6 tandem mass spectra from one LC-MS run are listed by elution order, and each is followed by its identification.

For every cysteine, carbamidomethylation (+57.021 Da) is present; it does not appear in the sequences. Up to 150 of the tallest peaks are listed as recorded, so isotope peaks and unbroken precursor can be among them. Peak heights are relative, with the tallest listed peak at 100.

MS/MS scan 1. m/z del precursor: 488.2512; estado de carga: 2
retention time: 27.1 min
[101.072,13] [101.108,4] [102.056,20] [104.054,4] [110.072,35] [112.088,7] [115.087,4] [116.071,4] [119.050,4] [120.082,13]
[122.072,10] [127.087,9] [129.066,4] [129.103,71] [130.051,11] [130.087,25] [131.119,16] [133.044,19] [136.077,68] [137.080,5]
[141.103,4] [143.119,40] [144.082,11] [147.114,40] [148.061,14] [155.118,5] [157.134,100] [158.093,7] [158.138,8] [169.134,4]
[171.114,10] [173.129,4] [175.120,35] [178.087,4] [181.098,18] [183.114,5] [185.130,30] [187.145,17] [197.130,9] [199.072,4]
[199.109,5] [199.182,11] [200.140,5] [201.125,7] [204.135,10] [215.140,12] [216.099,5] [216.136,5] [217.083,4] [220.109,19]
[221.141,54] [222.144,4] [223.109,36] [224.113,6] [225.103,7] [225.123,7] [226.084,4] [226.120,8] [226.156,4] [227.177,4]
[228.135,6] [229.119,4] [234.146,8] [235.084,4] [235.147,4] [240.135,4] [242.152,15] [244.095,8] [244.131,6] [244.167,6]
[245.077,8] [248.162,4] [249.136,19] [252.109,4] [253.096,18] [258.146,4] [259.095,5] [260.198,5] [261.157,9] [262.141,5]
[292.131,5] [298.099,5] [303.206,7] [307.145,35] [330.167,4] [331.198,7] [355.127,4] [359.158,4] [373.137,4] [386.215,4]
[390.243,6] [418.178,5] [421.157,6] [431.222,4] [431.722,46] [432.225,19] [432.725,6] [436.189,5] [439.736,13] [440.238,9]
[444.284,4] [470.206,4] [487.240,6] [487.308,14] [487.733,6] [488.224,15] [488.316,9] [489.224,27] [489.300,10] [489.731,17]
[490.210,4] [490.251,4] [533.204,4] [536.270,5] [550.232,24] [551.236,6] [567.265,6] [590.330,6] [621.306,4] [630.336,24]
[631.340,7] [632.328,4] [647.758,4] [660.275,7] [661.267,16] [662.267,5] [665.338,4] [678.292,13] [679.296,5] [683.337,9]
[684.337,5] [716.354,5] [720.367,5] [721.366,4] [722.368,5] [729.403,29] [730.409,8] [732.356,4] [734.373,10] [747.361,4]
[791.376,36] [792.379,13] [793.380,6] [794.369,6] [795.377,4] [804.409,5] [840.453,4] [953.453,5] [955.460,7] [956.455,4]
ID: AILQNECK (prob. 99%)
Calculated monoisotopic mass: 974.4855 Da
Precursor mass error: +2.4 ppm
Matched intensity: 30%
Peak labels:
* 101.072 = imm. Q
* 101.108 = imm. K
* 102.056 = imm. E
* 129.103 = y1-H2O
* 130.087 = y1-NH3
* 133.044 = imm. C(cam)
* 147.114 = y1
* 157.134 = a2
* 158.138 = a2 isotope
* 185.130 = b2
* 307.145 = y2
* 418.178 = y3-H2O
* 436.189 = y3
* 533.204 = y4-NH3
* 550.232 = y4
* 551.236 = y4 isotope
* 660.275 = y5-H2O
* 661.267 = y5-NH3
* 662.267 = y5-NH3 isotope
* 678.292 = y5
* 679.296 = y5 isotope
* 791.376 = y6
* 792.379 = y6 isotope
* 793.380 = y6 2nd isotope

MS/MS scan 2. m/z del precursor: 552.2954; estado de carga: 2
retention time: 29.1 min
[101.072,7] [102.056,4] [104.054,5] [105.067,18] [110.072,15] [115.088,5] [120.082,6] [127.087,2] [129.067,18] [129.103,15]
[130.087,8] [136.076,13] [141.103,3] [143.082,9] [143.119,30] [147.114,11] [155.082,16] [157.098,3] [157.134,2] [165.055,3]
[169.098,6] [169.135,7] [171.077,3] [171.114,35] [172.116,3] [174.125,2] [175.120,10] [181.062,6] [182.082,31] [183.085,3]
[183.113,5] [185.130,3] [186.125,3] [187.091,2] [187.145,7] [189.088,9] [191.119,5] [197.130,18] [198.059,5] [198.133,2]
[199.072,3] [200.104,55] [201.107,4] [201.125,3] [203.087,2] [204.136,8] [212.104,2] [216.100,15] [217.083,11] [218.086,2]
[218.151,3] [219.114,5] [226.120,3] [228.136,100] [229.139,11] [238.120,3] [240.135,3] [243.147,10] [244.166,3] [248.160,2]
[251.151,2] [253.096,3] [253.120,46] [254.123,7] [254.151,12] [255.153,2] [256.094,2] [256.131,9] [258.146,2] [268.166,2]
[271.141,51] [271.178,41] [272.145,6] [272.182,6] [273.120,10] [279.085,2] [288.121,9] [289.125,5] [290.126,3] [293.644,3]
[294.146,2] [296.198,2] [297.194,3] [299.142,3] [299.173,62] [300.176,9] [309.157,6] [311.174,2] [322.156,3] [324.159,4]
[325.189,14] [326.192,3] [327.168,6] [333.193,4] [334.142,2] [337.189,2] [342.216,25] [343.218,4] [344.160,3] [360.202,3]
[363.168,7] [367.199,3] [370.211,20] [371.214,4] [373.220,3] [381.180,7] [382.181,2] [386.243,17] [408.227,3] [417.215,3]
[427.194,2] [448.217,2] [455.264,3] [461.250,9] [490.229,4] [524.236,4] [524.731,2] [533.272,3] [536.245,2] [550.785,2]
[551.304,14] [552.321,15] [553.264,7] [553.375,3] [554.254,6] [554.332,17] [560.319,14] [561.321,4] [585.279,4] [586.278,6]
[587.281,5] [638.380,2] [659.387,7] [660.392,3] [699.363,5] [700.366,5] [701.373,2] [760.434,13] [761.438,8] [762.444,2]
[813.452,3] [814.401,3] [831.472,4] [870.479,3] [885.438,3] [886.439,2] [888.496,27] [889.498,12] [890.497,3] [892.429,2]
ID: SQGATVVTGGAR (prob. 90%)
Calculated monoisotopic mass: 1102.5731 Da
Precursor mass error: +2.9 ppm
Matched intensity: 13%
Peak labels:
* 101.072 = imm. Q
* 175.120 = y1
* 199.072 = b2-NH3
* 216.100 = b2
* 256.094 = b3-NH3
* 273.120 = b3
* 344.160 = b4
* 360.202 = y4
* 427.194 = b5-H2O
* 461.250 = y5
* 560.319 = y6
* 561.321 = y6 isotope
* 659.387 = y7
* 660.392 = y7 isotope
* 760.434 = y8
* 761.438 = y8 isotope
* 762.444 = y8 2nd isotope
* 831.472 = y9
* 870.479 = y10-H2O
* 888.496 = y10
* 889.498 = y10 isotope
* 890.497 = y10 2nd isotope

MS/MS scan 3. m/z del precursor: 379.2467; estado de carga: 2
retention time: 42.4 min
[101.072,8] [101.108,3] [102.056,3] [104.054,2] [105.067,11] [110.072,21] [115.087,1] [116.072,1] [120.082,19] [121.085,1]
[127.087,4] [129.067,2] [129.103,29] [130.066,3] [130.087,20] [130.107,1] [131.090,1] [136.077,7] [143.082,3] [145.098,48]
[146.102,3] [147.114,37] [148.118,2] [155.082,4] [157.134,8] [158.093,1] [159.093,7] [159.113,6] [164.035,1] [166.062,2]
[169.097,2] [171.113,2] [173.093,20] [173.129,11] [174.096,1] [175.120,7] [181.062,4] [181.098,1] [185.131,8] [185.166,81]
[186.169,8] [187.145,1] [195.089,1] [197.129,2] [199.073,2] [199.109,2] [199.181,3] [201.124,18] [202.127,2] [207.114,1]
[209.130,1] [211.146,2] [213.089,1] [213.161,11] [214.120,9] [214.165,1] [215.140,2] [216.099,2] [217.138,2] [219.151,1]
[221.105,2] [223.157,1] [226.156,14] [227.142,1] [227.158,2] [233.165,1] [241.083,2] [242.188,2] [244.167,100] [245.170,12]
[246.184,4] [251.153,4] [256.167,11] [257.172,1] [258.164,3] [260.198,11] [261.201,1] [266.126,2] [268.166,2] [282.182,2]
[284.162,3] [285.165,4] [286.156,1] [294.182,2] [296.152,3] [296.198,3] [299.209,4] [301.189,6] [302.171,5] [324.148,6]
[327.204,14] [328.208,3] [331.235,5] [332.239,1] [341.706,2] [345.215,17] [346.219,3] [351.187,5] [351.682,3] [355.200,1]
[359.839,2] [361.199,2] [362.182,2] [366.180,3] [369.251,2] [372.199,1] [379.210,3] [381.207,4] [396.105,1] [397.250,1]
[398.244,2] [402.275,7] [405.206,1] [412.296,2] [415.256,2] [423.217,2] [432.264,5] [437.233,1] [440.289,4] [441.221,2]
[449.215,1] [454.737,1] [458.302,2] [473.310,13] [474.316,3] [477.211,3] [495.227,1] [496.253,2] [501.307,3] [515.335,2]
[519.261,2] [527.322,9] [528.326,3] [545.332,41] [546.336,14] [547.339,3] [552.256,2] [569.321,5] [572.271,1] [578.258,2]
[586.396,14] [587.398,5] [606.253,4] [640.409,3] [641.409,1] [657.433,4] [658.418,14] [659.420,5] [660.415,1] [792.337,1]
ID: VISLTPK (prob. 99%)
Calculated monoisotopic mass: 756.4745 Da
Precursor mass error: +5.7 ppm
Matched intensity: 54%
Peak labels:
* 101.108 = imm. K
* 129.103 = y1-H2O
* 130.087 = y1-NH3
* 130.107 = y1-H2O isotope
* 131.090 = y1-NH3 isotope
* 147.114 = y1
* 148.118 = y1 isotope
* 171.113 = TP-CO internal
* 173.129 = IS-CO internal
* 181.098 = TP-H2O internal
* 185.166 = a2
* 186.169 = a2 isotope
* 187.145 = LT-CO internal
* 197.129 = LT-H2O internal
* 199.109 = TP internal
* 201.124 = IS internal
* 202.127 = IS internal isotope
* 213.161 = b2
* 214.165 = b2 isotope
* 215.140 = LT internal
* 226.156 = y2-H2O
* 227.142 = y2-NH3
* 227.158 = y2-H2O isotope
* 244.167 = y2
* 245.170 = y2 isotope
* 282.182 = b3-H2O
* 284.162 = SLT-H2O internal
* 302.171 = SLT internal
* 327.204 = y3-H2O
* 328.208 = y3-H2O isotope
* 345.215 = y3
* 346.219 = y3 isotope
* 415.256 = ISLT internal
* 440.289 = y4-H2O
* 458.302 = y4
* 527.322 = y5-H2O
* 528.326 = y5-H2O isotope
* 545.332 = y5
* 546.336 = y5 isotope
* 547.339 = y5 2nd isotope
* 640.409 = y6-H2O
* 641.409 = y6-H2O isotope
* 658.418 = y6
* 659.420 = y6 isotope

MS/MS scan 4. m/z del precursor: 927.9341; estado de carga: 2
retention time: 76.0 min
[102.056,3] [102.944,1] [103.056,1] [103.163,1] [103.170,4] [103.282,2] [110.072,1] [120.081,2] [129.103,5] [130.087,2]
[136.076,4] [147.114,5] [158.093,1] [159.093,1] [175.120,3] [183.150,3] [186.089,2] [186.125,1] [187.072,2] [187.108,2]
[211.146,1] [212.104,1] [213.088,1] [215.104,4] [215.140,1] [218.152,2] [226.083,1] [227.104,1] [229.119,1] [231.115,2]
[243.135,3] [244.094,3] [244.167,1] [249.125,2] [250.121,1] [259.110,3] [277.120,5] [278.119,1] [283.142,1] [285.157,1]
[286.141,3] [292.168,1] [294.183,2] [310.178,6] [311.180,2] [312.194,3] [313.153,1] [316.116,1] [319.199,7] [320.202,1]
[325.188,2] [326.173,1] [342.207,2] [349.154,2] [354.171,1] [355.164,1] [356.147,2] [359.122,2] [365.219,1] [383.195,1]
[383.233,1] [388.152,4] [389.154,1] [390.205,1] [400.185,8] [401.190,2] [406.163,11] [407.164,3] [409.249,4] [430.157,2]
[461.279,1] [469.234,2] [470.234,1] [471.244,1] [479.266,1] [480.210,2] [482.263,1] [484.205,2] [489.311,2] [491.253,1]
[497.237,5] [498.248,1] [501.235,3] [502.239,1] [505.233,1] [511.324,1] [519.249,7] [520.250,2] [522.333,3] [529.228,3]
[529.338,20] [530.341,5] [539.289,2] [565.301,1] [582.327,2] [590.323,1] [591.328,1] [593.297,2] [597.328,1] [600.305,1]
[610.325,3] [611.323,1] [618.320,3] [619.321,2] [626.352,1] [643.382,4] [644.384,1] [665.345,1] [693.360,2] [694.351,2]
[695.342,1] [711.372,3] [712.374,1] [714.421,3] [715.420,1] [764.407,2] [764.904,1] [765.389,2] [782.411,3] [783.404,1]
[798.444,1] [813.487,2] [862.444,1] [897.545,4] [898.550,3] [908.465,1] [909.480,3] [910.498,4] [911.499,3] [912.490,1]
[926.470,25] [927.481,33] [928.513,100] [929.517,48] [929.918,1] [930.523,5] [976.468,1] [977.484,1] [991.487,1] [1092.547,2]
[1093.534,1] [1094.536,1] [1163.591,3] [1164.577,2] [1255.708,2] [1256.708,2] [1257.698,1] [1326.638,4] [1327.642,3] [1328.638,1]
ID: ADENVYATENCVSAIAK (prob. 90%)
Calculated monoisotopic mass: 1853.8465 Da
Precursor mass error: +3.8 ppm
Matched intensity: 9%
Peak labels:
* 102.056 = imm. E
* 129.103 = y1-H2O
* 130.087 = y1-NH3
* 136.076 = imm. Y
* 147.114 = y1
* 187.072 = b2
* 218.152 = y2
* 316.116 = b3
* 430.157 = b4
* 489.311 = y5
* 501.235 = a5
* 502.239 = a5 isotope
* 529.228 = b5
* 862.444 = y8
* 991.487 = y9
* 1092.547 = y10
* 1163.591 = y11
* 1326.638 = y12
* 1327.642 = y12 isotope
* 1328.638 = y12 2nd isotope

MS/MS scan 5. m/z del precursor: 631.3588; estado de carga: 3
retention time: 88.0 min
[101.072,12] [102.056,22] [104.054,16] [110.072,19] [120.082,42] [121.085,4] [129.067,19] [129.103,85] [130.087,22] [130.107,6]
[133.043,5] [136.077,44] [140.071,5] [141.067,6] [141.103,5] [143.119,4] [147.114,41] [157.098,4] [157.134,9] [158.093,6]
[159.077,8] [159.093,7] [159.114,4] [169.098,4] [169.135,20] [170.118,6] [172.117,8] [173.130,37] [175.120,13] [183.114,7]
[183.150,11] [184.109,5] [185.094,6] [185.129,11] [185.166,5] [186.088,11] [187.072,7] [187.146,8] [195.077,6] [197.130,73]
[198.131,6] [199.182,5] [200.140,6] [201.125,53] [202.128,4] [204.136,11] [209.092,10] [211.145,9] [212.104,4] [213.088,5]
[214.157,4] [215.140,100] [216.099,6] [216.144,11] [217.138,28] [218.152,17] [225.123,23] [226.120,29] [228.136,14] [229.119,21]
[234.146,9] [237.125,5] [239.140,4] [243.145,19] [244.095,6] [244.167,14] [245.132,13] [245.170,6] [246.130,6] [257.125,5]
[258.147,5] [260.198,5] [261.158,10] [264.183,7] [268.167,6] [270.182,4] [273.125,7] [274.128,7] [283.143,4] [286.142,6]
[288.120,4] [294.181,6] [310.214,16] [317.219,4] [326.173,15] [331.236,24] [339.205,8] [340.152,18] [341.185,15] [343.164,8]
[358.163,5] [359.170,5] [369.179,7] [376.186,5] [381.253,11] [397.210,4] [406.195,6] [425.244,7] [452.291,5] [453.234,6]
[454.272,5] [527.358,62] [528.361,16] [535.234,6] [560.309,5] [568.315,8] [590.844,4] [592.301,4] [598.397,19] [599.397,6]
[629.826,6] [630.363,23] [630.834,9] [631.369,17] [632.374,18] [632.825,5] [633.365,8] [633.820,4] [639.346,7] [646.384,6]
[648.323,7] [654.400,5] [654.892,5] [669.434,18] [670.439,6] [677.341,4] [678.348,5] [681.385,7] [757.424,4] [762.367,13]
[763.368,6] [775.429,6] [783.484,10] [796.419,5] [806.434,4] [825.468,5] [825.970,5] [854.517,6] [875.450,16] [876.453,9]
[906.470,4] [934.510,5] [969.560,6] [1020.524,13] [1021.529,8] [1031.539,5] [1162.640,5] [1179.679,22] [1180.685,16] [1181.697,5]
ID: EIDLNKPLDANAAPVLAK (prob. 99%)
Calculated monoisotopic mass: 1891.0415 Da
Precursor mass error: +6.9 ppm
Matched intensity: 40%
Peak labels:
* 102.056 = a1
* 129.103 = y1-H2O
* 130.087 = y1-NH3
* 130.107 = y1-H2O isotope
* 147.114 = y1
* 200.140 = y2-H2O
* 201.125 = y2-NH3
* 202.128 = y2-NH3 isotope
* 215.140 = a2
* 216.144 = a2 isotope
* 218.152 = y2
* 225.123 = b2-H2O
* 257.125 = ANA internal
* 264.183 = y5^2+
* 268.167 = APV internal
* 310.214 = PVL internal
* 326.173 = PLD internal
* 331.236 = y3
* 339.205 = AAPV internal
* 340.152 = b3-H2O
* 343.164 = DLN internal
* 358.163 = b3
* 381.253 = APVL internal
* 397.210 = b7-NH3^2+
* 453.234 = b4-H2O
* 454.272 = KPLD internal
* 527.358 = y5
* 528.361 = y5 isotope
* 598.397 = y6
* 599.397 = y6 isotope
* 669.434 = y7
* 670.439 = y7 isotope
* 783.484 = y8
* 825.468 = y16^2+
* 825.970 = y16^2+ isotope
* 854.517 = y9
* 1179.679 = y12
* 1180.685 = y12 isotope
* 1181.697 = y12 2nd isotope

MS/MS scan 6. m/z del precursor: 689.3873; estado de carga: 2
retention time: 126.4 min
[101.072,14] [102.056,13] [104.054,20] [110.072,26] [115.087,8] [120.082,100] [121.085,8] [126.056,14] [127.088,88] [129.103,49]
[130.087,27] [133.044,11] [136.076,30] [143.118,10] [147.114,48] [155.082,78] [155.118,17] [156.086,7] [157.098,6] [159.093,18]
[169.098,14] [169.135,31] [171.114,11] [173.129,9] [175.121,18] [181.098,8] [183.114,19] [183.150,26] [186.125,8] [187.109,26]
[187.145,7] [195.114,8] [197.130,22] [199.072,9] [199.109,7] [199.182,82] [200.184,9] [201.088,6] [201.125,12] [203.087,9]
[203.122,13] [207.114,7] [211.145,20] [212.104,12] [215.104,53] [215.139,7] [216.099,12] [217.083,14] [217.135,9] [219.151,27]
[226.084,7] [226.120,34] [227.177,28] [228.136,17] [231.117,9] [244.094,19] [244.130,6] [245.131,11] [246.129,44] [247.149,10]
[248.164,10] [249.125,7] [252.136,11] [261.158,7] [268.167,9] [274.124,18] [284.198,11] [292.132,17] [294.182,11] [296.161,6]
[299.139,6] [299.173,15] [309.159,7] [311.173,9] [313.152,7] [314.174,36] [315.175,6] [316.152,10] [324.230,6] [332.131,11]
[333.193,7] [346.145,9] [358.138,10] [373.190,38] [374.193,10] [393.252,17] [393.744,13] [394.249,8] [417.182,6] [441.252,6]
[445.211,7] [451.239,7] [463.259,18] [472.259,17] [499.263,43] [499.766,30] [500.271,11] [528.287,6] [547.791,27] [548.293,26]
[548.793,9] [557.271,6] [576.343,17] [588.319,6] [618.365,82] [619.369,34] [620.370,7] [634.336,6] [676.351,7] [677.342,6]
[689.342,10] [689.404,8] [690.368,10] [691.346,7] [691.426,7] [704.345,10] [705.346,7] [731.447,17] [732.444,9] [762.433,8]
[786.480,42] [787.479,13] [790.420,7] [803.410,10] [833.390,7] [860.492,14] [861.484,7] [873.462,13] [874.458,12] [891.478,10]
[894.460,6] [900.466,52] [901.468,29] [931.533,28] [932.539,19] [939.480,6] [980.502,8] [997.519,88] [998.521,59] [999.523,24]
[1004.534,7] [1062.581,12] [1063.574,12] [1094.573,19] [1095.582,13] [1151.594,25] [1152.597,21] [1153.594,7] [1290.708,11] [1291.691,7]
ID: LLGPPPNTFFFK (prob. 99%)
Calculated monoisotopic mass: 1376.7493 Da
Precursor mass error: +7.8 ppm
Matched intensity: 35%
Peak labels:
* 120.082 = imm. F
* 121.085 = imm. F isotope
* 129.103 = y1-H2O
* 130.087 = y1-NH3
* 147.114 = y1
* 199.182 = a2
* 200.184 = a2 isotope
* 227.177 = b2
* 252.136 = GPP internal
* 268.167 = LGP internal
* 284.198 = b3
* 294.182 = y2
* 309.159 = PPN internal
* 313.152 = PNT internal
* 441.252 = y3
* 499.263 = y8^2+
* 499.766 = y8^2+ isotope
* 500.271 = y8^2+ 2nd isotope
* 547.791 = y9^2+
* 548.293 = y9^2+ isotope
* 548.793 = y9^2+ 2nd isotope
* 557.271 = PPNTF internal
* 588.319 = y4
* 704.345 = PPNTFF internal
* 705.346 = PPNTFF internal isotope
* 803.410 = y6
* 900.466 = y7
* 901.468 = y7 isotope
* 980.502 = y8-NH3
* 997.519 = y8
* 998.521 = y8 isotope
* 999.523 = y8 2nd isotope
* 1094.573 = y9
* 1095.582 = y9 isotope
* 1151.594 = y10
* 1152.597 = y10 isotope
* 1153.594 = y10 2nd isotope
Probably mixed in: VDVMAEIPQFVK (2+, m/z 688.37): b2 215.104, b3 314.174, y3 393.252, b4 445.211, y5 618.365, y6 731.447, y7 860.492, y8 931.533

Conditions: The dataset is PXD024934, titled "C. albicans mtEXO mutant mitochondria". Species sampled: Candida albicans. Sample conditions: material: isolated mitochondria; extract: FASP trypsin digest. Proteolytic enzyme: trypsin. Fragmentation: HCD; instrument: LTQ Orbitrap Elite.